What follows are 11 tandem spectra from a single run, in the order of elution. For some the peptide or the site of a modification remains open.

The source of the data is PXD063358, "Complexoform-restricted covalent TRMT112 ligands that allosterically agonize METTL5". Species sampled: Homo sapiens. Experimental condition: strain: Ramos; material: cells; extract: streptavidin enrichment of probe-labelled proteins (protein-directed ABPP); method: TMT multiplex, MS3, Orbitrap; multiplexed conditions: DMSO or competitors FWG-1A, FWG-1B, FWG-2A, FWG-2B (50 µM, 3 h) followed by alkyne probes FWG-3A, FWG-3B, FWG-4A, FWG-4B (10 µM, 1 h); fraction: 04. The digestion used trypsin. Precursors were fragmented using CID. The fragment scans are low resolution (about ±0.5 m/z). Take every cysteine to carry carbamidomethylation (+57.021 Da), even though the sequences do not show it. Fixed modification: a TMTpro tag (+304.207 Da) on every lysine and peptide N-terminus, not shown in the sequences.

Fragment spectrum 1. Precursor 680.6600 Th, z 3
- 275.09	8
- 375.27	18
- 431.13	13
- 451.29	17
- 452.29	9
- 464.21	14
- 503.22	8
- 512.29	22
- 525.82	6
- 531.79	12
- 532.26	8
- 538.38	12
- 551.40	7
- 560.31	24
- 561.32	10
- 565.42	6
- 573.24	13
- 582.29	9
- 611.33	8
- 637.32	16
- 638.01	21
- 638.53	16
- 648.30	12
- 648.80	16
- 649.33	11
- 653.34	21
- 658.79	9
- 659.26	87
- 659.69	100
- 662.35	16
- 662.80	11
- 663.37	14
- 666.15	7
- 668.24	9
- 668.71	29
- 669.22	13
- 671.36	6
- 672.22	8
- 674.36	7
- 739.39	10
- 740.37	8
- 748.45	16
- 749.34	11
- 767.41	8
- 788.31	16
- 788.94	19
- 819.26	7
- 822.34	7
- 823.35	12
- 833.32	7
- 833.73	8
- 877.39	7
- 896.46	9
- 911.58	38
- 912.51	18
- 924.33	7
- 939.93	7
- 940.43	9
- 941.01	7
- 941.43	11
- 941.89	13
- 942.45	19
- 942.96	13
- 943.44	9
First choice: M(ox)VSEEM(ox)EEQVHSIR
How sure: 0.90
Fragment matches: 375.27 [y_3]; 512.29 [y_4]; 551.40 [b_2]; 611.33 [y_5]; 637.32 [y_10²⁺]; 638.53 [b_3]; 739.39 [y_6]; 767.41 [b_4]; 833.73 [b_11²⁺]; 896.46 [b_5]

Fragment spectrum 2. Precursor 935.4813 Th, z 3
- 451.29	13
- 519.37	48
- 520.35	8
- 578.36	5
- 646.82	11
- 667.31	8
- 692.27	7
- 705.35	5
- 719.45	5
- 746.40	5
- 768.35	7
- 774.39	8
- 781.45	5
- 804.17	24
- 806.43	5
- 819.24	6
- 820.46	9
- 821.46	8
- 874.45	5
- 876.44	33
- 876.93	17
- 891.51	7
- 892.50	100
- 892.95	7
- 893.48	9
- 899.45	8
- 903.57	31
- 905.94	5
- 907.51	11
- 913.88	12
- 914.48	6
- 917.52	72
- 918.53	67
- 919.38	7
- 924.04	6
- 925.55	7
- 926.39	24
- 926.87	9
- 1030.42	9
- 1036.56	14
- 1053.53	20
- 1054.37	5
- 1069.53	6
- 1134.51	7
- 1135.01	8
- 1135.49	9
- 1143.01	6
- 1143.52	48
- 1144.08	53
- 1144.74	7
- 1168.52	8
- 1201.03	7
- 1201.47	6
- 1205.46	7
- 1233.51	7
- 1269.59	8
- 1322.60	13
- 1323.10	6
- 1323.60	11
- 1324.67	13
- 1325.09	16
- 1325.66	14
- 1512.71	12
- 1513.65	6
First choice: VDPEKDNETDQGSNSEK
How sure: 0.99
Fragment matches: 451.29 [y_1]; 519.37 [b_2]; 520.35 [b_2 M+1]; 646.82 [b_6²⁺]; 667.31 [y_3]; 768.35 [b_8²⁺]; 781.45 [y_4]; 819.24 [b_9²⁺]; 876.44 [b_10²⁺]; 907.51 [y_6-H2O]; 925.55 [y_6]; 1030.42 [y_13²⁺]; 1036.56 [y_7-NH3]; 1053.53 [y_7]; 1054.37 [y_7 M+1]; 1069.53 [b_14²⁺]; 1135.01 [y_15-NH3²⁺ or y_15-H2O²⁺]; 1143.52 [y_15²⁺]; 1201.03 [y_16²⁺]; 1269.59 [y_9]; 1512.71 [y_11]; 1513.65 [y_11 M+1]

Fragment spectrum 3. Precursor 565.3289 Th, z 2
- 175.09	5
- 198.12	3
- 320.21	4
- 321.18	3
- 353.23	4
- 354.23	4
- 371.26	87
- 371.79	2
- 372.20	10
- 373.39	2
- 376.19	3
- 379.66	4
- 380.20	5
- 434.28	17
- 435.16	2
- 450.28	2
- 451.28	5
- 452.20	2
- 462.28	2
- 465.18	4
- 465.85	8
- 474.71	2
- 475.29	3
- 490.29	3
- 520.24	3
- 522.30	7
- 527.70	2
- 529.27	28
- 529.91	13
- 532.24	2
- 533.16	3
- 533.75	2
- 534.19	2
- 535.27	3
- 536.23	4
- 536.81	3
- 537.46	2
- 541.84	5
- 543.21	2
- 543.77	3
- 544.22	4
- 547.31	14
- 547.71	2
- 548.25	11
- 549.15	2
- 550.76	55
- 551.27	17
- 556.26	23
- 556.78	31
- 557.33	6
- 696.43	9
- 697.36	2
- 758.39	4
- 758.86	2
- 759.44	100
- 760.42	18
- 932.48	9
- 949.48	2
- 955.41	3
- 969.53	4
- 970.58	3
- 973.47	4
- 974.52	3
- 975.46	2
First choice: ELPDPVR
How sure: 0.75
Other possibilities: something unlisted (prob. 0.25)
Fragment matches: 175.09 [y_1]; 353.23 [y_3-H2O]; 354.23 [y_3-NH3]; 371.26 [y_3]; 434.28 [b_1]; 435.16 [b_1 M+1]; 529.27 [b_2-H2O]; 547.31 [b_2]; 556.78 [prec-H2O²⁺]; 696.43 [y_6]; 697.36 [y_6 M+1]; 759.44 [b_4]; 760.42 [b_4 M+1]

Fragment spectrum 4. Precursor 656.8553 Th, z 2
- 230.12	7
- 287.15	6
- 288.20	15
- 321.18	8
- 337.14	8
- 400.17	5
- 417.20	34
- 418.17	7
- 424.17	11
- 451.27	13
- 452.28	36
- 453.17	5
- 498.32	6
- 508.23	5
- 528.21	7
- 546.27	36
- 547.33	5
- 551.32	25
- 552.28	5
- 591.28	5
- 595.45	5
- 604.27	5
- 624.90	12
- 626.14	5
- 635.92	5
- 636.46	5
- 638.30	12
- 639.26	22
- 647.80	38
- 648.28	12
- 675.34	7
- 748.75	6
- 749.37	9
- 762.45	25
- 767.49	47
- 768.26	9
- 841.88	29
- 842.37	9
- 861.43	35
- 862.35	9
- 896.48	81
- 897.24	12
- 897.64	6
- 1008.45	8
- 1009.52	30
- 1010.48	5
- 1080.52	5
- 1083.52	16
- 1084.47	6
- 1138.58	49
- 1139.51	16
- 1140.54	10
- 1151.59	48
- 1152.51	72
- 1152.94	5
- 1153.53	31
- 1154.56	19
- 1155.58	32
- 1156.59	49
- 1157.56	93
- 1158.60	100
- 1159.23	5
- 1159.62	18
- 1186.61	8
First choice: FVSEEIER
How sure: 0.99
Fragment matches: 287.15 [y_2-NH3]; 400.17 [y_3-NH3]; 417.20 [y_3]; 418.17 [y_3 M+1]; 424.17 [a_1]; 452.28 [b_1]; 453.17 [b_1 M+1]; 528.21 [y_4-H2O]; 546.27 [y_4]; 547.33 [y_4 M+1]; 551.32 [b_2]; 552.28 [b_2 M+1]; 638.30 [b_3]; 647.80 [prec-H2O²⁺]; 675.34 [y_5]; 749.37 [b_4-H2O]; 762.45 [y_6]; 767.49 [b_4]; 861.43 [y_7]; 862.35 [y_7 M+1]; 896.48 [b_5]; 1009.52 [b_6]; 1010.48 [b_6 M+1]; 1138.58 [b_7]; 1139.51 [b_7 M+1]

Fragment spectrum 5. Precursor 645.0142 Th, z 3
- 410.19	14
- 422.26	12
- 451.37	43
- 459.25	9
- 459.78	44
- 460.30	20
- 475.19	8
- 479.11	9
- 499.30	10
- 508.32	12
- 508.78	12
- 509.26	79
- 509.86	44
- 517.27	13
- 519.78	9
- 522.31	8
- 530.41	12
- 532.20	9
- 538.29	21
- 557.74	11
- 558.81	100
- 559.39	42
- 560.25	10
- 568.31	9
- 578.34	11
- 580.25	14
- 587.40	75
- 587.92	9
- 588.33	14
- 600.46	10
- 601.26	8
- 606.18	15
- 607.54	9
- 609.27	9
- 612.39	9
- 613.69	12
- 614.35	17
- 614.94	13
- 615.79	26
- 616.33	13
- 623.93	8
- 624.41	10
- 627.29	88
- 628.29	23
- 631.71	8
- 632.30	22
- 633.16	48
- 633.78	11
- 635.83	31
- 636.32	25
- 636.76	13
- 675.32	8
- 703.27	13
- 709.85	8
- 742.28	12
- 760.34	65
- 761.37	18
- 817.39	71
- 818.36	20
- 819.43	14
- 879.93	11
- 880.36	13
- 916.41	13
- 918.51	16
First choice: AENSLVVVGGADDNLR
How sure: 0.99
Fragment matches: 499.30 [y_4-H2O or y_10-H2O²⁺]; 508.32 [y_10²⁺]; 517.27 [y_4]; 557.74 [y_11²⁺]; 558.81 [b_8²⁺]; 587.40 [b_9²⁺]; 614.35 [y_12²⁺ or y_5-H2O]; 632.30 [y_5]; 703.27 [y_6]; 760.34 [y_7]; 761.37 [y_7 M+1]; 817.39 [y_8]; 818.36 [y_8 M+1]; 879.93 [b_15²⁺]; 916.41 [y_9]; 918.51 [b_6]

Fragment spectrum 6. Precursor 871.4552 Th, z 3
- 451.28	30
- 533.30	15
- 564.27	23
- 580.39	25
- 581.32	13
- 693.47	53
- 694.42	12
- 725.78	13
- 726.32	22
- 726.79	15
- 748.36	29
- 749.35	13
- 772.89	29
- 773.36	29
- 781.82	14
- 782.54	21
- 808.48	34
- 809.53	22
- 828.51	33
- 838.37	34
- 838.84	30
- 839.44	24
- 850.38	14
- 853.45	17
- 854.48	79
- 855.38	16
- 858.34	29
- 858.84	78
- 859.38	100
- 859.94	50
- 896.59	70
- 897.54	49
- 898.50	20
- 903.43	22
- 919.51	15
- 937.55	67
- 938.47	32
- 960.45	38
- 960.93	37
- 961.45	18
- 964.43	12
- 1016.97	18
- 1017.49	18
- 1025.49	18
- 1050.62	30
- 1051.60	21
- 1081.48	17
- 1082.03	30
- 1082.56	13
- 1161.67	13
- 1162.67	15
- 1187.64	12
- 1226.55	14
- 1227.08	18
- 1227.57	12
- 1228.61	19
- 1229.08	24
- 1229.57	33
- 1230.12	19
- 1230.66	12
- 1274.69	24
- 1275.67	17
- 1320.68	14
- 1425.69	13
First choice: GSDALSETSSVSHIEDLEK
How sure: 0.99
Fragment matches: 451.28 [y_1]; 564.27 [b_3]; 580.39 [y_2]; 693.47 [y_3]; 694.42 [y_3 M+1]; 748.36 [b_5]; 749.35 [b_5 M+1]; 772.89 [b_13-H2O²⁺]; 781.82 [b_13²⁺]; 808.48 [y_4]; 809.53 [y_4 M+1]; 838.37 [b_14²⁺]; 903.43 [b_15²⁺]; 919.51 [y_5-H2O]; 937.55 [y_5]; 938.47 [y_5 M+1]; 960.45 [b_16²⁺]; 964.43 [b_7]; 1017.49 [b_17²⁺]; 1050.62 [y_6]; 1051.60 [y_6 M+1]; 1081.48 [b_18²⁺]; 1187.64 [y_7]; 1274.69 [y_8]; 1275.67 [y_8 M+1]; 1320.68 [b_11-H2O]; 1425.69 [b_12]

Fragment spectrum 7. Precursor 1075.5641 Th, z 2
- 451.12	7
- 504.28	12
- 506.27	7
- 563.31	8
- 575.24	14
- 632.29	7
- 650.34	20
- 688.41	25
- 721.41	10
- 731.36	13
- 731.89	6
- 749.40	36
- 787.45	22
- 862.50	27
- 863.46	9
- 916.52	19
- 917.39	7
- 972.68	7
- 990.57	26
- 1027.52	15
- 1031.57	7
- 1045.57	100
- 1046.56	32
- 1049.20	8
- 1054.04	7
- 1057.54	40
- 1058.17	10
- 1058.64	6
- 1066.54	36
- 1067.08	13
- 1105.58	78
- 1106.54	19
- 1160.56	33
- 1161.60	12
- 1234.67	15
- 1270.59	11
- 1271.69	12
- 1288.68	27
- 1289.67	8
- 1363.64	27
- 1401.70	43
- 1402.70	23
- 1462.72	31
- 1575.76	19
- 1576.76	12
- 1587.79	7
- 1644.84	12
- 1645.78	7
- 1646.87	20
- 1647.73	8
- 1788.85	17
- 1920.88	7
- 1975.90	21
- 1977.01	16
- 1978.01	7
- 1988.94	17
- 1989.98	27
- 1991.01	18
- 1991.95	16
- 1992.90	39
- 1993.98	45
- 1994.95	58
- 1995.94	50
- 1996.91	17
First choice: GGSGSVLQDEEVLASLER
How sure: 0.99
Fragment matches: 504.28 [y_4]; 506.27 [b_3]; 563.31 [b_4]; 575.24 [y_5]; 632.29 [b_5-H2O]; 650.34 [b_5]; 688.41 [y_6]; 721.41 [a_6]; 731.36 [b_6-H2O]; 749.40 [b_6]; 787.45 [y_7]; 862.50 [b_7]; 863.46 [b_7 M+1]; 916.52 [y_8]; 917.39 [y_8 M+1]; 972.68 [b_8-H2O]; 990.57 [b_8]; 1027.52 [y_9-H2O]; 1045.57 [y_9]; 1046.56 [y_9 M+1]; 1066.54 [prec-H2O²⁺]; 1105.58 [b_9]; 1106.54 [b_9 M+1]; 1160.56 [y_10]; 1161.60 [y_10 M+1]; 1234.67 [b_10]; 1270.59 [y_11-H2O]; 1271.69 [y_11-NH3]; 1288.68 [y_11]; 1289.67 [y_11 M+1]; 1363.64 [b_11]; 1401.70 [y_12]; 1402.70 [y_12 M+1]; 1462.72 [b_12]; 1575.76 [b_13]; 1576.76 [b_13 M+1]; 1587.79 [y_14]; 1644.84 [y_15]; 1645.78 [y_15 M+1]; 1646.87 [b_14]; 1647.73 [b_14 M+1]; 1788.85 [y_17]; 1975.90 [b_17]; 1977.01 [b_17 M+1]

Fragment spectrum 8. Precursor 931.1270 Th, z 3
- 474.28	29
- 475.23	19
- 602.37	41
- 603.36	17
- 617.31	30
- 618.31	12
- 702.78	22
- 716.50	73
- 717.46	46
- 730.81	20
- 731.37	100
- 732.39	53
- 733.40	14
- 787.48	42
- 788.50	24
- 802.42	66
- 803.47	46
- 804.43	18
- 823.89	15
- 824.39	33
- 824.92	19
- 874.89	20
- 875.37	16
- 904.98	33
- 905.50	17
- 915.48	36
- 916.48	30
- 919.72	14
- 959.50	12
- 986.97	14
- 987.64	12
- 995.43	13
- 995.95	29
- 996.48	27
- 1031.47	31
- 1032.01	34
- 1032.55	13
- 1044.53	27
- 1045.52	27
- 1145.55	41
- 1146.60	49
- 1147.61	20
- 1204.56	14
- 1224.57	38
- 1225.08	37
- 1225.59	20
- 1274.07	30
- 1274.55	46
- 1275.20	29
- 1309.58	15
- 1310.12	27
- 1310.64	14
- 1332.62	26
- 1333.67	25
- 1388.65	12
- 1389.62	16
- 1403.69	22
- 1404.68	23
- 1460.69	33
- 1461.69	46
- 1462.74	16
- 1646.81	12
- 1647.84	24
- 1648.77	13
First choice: AQLVAGDDEEAGWTELAEQEVAR
How sure: 0.99
Fragment matches: 474.28 [y_4]; 602.37 [y_5]; 603.36 [y_5 M+1]; 617.31 [b_3]; 618.31 [b_3 M+1]; 702.78 [b_11²⁺]; 716.50 [b_4]; 730.81 [b_12²⁺ or y_13²⁺]; 731.37 [y_6]; 732.39 [y_6 M+1]; 787.48 [b_5]; 788.50 [b_5 M+1]; 802.42 [y_7]; 824.39 [b_13²⁺]; 874.89 [b_14²⁺]; 915.48 [y_8]; 959.50 [b_7]; 995.95 [b_16²⁺]; 1031.47 [b_17²⁺]; 1044.53 [y_9]; 1145.55 [y_10]; 1224.57 [b_20²⁺]; 1274.07 [b_21²⁺]; 1309.58 [b_22²⁺]; 1332.62 [b_10]; 1333.67 [b_10 M+1]; 1388.65 [y_12]; 1403.69 [b_11]; 1404.68 [b_11 M+1]; 1460.69 [b_12]; 1646.81 [b_13]

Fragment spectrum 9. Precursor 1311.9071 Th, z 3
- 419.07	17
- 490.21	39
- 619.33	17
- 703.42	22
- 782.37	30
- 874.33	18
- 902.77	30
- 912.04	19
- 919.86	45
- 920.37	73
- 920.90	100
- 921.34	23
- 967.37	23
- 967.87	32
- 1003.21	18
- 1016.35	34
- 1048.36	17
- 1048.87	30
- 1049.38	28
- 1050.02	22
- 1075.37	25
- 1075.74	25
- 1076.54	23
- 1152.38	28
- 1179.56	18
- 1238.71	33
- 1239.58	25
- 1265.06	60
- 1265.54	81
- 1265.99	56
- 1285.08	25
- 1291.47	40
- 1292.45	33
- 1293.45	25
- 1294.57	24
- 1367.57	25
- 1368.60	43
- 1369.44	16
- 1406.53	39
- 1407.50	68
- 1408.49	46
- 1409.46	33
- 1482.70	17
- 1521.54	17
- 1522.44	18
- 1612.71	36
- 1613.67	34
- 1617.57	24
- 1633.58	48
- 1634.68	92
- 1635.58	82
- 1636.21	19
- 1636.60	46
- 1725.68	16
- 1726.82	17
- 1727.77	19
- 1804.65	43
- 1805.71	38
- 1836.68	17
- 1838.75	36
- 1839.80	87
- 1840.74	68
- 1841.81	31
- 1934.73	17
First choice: LGLDAGDEYEDENLYEGLNLDDCSM(ox)YEDISR
How sure: 0.99
Fragment matches: 490.21 [y_4]; 619.33 [y_5]; 703.42 [b_4]; 782.37 [y_6]; 874.33 [y_14²⁺]; 902.77 [y_15²⁺]; 967.37 [y_16²⁺]; 1016.35 [y_8]; 1048.87 [y_17²⁺]; 1075.37 [b_8]; 1238.71 [b_9]; 1239.58 [b_9 M+1]; 1265.06 [b_20²⁺]; 1291.47 [y_10]; 1292.45 [y_10 M+1]; 1367.57 [b_10]; 1406.53 [y_11]; 1482.70 [b_11]; 1633.58 [y_13]; 1725.68 [b_13]; 1726.82 [b_13 M+1]; 1836.68 [b_29²⁺]; 1838.75 [b_14]

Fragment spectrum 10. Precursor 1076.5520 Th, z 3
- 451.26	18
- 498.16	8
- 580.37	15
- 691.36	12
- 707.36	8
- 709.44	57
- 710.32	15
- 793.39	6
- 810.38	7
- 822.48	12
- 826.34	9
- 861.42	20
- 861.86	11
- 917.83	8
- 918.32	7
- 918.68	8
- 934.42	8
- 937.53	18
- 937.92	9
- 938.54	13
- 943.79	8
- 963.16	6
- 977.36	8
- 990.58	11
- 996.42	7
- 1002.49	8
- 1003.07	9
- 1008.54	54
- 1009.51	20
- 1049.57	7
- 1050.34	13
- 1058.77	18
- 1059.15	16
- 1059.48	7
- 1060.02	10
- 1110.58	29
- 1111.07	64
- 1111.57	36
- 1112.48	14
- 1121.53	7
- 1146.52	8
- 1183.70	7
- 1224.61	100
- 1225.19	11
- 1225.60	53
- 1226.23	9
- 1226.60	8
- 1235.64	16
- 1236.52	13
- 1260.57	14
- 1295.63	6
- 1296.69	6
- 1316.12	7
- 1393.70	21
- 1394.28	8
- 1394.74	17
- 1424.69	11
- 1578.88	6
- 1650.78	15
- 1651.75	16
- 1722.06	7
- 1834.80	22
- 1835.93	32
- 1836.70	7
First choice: AESDFEQLPDDVAISANIADIEEK
How sure: 0.99
Fragment matches: 451.26 [y_1]; 580.37 [y_2]; 691.36 [y_3-H2O]; 707.36 [b_4]; 709.44 [y_3]; 710.32 [y_3 M+1]; 822.48 [y_4]; 826.34 [b_12²⁺ or a_5]; 861.42 [b_13²⁺]; 917.83 [b_14²⁺]; 937.53 [y_5]; 990.58 [y_6-H2O]; 1002.49 [y_16²⁺]; 1008.54 [y_6]; 1009.51 [y_6 M+1]; 1059.15 [y_17²⁺]; 1110.58 [b_18²⁺]; 1111.57 [b_7]; 1112.48 [b_7 M+1]; 1121.53 [y_7]; 1146.52 [b_19²⁺]; 1224.61 [b_8]; 1235.64 [y_8]; 1236.52 [y_8 M+1]; 1393.70 [y_10]; 1650.78 [b_12]; 1651.75 [b_12 M+1]; 1834.80 [b_14]

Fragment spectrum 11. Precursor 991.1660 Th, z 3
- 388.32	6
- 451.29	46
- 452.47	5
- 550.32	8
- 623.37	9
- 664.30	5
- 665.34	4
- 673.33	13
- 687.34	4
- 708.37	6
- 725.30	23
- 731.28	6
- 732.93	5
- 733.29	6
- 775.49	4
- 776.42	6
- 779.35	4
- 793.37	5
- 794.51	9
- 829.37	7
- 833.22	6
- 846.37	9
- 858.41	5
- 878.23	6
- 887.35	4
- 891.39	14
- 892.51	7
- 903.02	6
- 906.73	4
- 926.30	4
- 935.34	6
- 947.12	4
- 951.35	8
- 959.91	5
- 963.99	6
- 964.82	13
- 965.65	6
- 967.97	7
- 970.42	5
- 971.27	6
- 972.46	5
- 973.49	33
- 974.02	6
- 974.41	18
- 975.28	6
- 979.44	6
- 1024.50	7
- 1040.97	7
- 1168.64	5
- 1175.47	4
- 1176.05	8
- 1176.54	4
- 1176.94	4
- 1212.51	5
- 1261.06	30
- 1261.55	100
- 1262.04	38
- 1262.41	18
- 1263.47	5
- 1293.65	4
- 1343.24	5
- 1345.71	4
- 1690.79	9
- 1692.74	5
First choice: QQDSQPEEVMDVLEM(ox)VENVK
How sure: 0.85
Other possibilities: something unlisted (prob. 0.15)
Fragment matches: 451.29 [y_1]; 452.47 [y_1 M+1]; 550.32 [y_2]; 673.33 [b_9²⁺]; 775.49 [y_4-H2O]; 776.42 [y_4-NH3]; 793.37 [y_4]; 846.37 [b_12²⁺]; 891.39 [b_5]; 970.42 [b_6-H2O]; 1168.64 [y_7]; 1261.55 [b_19²⁺]; 1345.71 [b_9]; 1690.79 [b_12]